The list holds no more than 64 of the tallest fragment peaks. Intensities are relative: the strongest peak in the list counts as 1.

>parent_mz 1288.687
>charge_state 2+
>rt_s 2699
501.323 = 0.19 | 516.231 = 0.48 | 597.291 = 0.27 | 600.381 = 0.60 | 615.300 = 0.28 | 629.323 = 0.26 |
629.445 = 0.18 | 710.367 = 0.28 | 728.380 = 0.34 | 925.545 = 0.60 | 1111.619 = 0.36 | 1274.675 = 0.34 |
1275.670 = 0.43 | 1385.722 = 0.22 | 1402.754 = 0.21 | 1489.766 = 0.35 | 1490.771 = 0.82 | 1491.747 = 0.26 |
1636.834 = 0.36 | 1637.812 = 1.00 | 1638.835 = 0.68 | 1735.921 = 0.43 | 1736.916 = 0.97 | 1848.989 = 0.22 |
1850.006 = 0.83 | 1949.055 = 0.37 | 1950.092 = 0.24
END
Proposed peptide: LTEGDIVIVFSQYGEPIDVNLVR (0.99)
Elemental formula: C117H186N28O37; Calculated mass: 2575.3534 Da; Intensity explained: 49%; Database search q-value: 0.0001; Precursor neutral mass: 2575.359 Da
Peak identities:
m/z 600.381: y5
m/z 925.545: y8
m/z 516.231: b5
m/z 1735.921: y15
m/z 1275.670: y11 M+1
m/z 1636.834: y14
m/z 1111.619: y10
m/z 1489.766: y13
m/z 728.380: b7
m/z 1274.675: y11
m/z 710.367: b7-H2O
m/z 629.323: b6
m/z 1848.989: y16
m/z 1385.722: y12-NH3
m/z 1402.754: y12
m/z 501.323: y4

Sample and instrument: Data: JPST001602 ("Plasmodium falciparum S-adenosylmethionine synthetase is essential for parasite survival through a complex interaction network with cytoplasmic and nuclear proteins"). The enzyme used for digestion was trypsin. Fragment ions were generated by HCD.